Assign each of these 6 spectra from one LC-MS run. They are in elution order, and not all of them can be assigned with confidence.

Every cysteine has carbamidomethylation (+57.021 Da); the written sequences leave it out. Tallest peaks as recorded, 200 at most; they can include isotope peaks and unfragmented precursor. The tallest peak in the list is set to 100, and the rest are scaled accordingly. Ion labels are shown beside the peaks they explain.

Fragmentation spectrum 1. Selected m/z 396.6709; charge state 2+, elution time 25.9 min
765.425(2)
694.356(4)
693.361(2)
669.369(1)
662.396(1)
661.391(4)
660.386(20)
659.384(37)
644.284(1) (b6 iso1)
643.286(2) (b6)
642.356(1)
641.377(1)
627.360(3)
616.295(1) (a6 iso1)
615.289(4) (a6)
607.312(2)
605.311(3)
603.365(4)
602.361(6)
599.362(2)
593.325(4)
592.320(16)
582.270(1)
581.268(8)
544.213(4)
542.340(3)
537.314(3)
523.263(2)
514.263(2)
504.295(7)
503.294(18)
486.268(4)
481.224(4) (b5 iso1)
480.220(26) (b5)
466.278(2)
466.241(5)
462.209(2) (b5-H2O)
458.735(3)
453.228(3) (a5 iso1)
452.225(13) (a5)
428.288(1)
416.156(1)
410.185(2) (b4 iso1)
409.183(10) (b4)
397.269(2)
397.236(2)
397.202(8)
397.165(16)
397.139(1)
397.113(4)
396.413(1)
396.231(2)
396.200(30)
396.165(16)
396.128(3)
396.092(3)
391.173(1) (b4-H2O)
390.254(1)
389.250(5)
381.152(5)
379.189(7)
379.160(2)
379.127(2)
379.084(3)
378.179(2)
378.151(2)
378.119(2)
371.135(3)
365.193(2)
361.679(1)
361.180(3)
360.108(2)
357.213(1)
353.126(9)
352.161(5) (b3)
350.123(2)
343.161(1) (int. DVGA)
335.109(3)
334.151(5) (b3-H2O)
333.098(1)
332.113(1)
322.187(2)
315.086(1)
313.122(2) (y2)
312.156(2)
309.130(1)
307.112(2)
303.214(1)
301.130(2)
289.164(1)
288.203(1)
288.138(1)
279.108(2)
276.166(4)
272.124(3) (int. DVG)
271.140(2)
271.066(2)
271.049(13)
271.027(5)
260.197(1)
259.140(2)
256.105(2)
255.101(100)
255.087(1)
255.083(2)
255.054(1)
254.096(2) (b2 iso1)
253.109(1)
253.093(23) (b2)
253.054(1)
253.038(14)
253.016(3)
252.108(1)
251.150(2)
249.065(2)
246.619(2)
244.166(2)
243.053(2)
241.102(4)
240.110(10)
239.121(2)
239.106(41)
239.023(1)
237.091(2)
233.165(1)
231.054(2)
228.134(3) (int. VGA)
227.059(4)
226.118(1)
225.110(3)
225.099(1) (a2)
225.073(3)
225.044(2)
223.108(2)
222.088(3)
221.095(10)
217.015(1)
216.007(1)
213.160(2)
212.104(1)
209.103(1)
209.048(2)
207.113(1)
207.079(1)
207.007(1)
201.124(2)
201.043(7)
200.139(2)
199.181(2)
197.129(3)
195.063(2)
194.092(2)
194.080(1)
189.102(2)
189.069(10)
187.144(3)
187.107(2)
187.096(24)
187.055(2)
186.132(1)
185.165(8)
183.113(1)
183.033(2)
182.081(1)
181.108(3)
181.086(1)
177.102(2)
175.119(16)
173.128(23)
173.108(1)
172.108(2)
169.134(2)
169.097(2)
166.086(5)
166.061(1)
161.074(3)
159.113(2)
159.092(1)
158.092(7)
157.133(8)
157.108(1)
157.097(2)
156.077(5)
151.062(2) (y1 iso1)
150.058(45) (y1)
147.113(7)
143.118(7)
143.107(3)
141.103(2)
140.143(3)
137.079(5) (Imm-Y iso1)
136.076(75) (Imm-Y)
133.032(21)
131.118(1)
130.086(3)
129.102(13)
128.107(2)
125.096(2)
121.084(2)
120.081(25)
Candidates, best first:
1) HDVGAYM (prob. 0.90)
Backbone bonds with an ion: 5 of 6
Order not shown by the fragments: H1-D2

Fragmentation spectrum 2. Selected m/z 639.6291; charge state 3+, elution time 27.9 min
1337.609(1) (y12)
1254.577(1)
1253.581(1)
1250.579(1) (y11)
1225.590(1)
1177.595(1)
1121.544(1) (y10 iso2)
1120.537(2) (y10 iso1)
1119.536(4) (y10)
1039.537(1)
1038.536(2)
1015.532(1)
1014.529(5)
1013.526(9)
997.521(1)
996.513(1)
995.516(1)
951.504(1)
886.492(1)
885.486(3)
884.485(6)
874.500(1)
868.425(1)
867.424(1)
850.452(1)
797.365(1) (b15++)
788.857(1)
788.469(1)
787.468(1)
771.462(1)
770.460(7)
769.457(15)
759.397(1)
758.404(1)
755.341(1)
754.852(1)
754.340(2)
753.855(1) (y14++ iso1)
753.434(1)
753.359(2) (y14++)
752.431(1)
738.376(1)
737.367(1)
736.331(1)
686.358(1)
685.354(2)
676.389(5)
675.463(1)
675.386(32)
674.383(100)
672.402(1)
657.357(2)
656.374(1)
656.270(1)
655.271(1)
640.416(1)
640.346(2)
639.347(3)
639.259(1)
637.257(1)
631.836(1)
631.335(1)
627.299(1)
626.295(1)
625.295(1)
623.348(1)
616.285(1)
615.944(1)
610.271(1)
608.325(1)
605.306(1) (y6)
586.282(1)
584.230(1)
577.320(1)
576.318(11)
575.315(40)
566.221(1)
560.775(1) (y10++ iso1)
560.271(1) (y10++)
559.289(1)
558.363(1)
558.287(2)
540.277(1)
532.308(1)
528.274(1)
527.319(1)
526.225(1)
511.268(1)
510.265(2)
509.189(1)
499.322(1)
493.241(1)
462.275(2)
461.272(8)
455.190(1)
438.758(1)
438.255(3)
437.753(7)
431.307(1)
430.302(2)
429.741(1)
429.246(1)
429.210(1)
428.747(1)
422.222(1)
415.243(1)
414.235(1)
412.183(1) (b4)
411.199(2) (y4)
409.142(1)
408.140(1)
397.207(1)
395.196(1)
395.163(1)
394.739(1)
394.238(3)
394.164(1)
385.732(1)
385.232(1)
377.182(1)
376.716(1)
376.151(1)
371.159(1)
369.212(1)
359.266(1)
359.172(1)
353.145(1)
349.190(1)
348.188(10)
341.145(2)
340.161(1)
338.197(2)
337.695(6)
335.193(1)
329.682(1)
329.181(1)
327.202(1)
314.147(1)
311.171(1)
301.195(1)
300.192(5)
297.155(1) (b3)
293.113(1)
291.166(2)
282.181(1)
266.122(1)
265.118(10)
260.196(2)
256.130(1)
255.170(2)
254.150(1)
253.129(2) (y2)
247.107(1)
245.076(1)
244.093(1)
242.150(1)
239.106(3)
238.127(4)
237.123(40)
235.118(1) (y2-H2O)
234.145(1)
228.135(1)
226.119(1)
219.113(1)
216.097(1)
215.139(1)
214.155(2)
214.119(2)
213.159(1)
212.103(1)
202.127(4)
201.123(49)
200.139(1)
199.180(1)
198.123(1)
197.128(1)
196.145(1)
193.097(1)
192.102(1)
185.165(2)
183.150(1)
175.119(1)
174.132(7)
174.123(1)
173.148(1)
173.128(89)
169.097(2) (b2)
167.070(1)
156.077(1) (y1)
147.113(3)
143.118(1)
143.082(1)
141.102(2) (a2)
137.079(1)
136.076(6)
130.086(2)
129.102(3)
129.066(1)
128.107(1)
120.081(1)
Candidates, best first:
1) APQDPASMPCTRPPSAPH (prob. 0.70)

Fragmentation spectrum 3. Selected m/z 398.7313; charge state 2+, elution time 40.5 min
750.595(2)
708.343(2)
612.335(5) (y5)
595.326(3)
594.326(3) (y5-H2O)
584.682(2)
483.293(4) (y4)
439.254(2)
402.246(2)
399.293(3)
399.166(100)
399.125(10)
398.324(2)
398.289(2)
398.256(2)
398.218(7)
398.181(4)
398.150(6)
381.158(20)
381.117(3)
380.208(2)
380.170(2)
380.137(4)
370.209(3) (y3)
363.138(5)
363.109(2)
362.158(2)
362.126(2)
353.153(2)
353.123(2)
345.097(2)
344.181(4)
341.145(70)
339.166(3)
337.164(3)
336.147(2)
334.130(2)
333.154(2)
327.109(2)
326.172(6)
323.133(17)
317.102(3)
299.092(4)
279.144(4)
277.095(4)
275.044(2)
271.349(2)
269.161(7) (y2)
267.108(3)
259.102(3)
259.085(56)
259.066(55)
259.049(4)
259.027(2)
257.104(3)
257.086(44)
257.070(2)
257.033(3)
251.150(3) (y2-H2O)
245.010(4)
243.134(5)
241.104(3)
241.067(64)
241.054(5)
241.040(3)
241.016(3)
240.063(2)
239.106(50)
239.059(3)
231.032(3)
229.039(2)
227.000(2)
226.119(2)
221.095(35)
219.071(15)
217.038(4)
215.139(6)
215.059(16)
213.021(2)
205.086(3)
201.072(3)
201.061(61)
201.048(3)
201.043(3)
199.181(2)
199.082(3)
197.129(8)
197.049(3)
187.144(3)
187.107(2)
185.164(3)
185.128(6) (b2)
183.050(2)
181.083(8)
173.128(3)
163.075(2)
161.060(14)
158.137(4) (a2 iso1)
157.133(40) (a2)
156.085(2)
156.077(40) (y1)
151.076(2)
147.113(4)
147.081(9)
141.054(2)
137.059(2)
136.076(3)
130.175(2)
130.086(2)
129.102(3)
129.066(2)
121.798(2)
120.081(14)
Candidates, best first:
1) AIELTLH (prob. 0.70)

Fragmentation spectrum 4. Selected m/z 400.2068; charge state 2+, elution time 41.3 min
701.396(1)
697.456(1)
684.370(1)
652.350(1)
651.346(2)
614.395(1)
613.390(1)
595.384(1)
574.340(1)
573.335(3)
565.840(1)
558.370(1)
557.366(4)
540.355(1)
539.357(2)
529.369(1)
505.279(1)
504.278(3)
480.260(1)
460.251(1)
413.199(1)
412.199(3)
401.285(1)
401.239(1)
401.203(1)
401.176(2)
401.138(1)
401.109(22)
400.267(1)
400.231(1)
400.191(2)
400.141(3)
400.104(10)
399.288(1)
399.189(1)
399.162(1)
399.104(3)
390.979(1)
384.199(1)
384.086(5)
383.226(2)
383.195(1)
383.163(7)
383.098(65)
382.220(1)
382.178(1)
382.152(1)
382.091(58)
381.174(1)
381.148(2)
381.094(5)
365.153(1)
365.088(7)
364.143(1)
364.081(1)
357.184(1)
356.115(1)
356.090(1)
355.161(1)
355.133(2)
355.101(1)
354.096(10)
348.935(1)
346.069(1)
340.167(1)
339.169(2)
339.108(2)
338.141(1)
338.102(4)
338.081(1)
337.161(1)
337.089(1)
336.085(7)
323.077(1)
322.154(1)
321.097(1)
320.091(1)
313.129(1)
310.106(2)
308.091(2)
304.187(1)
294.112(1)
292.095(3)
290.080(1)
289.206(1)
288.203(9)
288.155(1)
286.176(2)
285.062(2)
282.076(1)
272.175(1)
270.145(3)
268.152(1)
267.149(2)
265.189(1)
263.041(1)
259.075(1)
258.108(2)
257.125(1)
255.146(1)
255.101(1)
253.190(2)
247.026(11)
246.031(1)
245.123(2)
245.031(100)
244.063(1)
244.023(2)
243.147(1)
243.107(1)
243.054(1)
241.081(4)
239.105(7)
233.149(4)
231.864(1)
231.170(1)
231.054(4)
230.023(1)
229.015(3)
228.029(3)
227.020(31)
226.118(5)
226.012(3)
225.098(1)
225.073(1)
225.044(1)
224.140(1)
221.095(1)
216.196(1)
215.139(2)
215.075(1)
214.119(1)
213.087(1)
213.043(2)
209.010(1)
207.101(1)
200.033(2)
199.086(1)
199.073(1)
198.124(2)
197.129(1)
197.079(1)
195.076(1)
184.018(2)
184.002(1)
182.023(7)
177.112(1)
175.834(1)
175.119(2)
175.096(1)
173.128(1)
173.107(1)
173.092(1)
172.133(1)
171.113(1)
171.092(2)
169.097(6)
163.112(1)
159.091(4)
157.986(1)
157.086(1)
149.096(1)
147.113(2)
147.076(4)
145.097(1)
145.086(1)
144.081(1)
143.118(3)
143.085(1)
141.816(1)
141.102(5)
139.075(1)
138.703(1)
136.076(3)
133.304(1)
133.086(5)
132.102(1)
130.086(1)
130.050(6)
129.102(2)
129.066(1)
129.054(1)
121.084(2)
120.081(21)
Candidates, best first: no confident match

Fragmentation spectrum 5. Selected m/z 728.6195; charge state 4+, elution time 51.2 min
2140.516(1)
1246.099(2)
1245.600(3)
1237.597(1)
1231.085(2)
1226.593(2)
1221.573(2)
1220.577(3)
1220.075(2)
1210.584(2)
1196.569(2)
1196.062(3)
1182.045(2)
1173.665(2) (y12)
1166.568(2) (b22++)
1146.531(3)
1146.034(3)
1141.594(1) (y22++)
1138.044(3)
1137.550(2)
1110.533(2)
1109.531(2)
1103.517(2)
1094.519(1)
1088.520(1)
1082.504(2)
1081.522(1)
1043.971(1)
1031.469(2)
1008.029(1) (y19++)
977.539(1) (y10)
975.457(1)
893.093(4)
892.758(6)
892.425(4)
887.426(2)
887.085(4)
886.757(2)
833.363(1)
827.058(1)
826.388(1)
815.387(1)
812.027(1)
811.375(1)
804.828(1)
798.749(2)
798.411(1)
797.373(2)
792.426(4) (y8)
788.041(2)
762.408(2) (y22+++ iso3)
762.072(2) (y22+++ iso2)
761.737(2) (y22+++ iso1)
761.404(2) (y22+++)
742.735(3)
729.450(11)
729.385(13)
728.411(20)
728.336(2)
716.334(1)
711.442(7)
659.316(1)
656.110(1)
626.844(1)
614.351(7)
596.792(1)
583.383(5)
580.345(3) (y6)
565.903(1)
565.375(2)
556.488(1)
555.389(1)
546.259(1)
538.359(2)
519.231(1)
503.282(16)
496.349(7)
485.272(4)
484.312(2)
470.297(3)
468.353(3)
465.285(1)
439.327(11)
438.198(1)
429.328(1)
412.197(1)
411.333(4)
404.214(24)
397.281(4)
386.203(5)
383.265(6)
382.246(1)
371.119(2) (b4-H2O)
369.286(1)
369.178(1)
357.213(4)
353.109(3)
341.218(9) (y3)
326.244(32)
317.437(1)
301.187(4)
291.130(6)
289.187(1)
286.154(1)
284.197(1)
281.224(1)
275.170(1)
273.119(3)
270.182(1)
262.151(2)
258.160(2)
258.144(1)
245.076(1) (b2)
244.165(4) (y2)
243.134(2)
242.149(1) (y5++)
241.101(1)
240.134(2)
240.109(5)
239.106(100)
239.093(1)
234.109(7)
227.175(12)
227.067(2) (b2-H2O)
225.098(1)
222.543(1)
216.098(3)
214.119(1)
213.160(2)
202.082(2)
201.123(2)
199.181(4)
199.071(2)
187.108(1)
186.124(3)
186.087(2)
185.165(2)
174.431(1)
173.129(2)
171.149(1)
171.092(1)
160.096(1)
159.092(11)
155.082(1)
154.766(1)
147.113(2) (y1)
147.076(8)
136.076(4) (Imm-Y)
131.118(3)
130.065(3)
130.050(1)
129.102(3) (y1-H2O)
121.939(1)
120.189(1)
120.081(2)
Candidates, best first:
1) EDGSLQGPIGN[Deamidated]QHIYQPVGKPDPAAPPK (prob. 0.40)
2) EDGSLQGPIGNQ[Deamidated]HIYQPVGKPDPAAPPK (prob. 0.25)
3) EDGSLQGPIGNQHIYQ[Deamidated]PVGKPDPAAPPK (prob. 0.20)
Too few site-determining ions to place the modification firmly.

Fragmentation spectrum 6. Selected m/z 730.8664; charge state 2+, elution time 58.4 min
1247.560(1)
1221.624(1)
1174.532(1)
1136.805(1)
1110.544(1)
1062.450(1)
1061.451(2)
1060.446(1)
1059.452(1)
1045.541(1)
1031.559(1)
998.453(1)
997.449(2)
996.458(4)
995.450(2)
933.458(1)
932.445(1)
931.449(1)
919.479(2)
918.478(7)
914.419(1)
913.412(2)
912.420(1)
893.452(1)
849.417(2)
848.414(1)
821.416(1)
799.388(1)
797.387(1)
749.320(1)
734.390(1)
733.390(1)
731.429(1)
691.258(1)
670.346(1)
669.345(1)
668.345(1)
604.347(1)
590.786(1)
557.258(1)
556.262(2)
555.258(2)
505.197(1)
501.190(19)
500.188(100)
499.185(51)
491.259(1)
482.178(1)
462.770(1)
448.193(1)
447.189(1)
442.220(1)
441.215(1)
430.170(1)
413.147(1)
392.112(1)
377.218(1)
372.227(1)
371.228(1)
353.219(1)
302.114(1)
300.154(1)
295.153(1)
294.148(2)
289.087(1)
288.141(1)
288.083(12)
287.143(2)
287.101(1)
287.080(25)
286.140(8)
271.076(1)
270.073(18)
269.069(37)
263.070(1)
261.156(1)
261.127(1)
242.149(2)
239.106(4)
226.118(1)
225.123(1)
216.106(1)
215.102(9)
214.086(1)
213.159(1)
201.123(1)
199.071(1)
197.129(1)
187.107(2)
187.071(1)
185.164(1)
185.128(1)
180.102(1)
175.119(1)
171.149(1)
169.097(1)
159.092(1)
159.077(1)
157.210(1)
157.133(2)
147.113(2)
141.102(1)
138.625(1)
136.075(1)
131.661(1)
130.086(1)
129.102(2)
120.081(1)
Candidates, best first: no confident match

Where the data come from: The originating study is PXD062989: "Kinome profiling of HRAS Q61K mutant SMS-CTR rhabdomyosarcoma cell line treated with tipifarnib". The sample originates from Homo sapiens. Study of adaptive kinome responses to the farnesyltransferase inhibitor tipifarnib in an HRAS Q61K mutant fusion-negative rhabdomyosarcoma cell line. Cells were exposed to 100 nM tipifarnib for 24 or 48 hours, and active kinases were captured by multiplexed kinase inhibitor beads for LC-MS profiling. Proteolysis: trypsin. For these measurements the instrument was Q Exactive HF and fragmentation was done by HCD.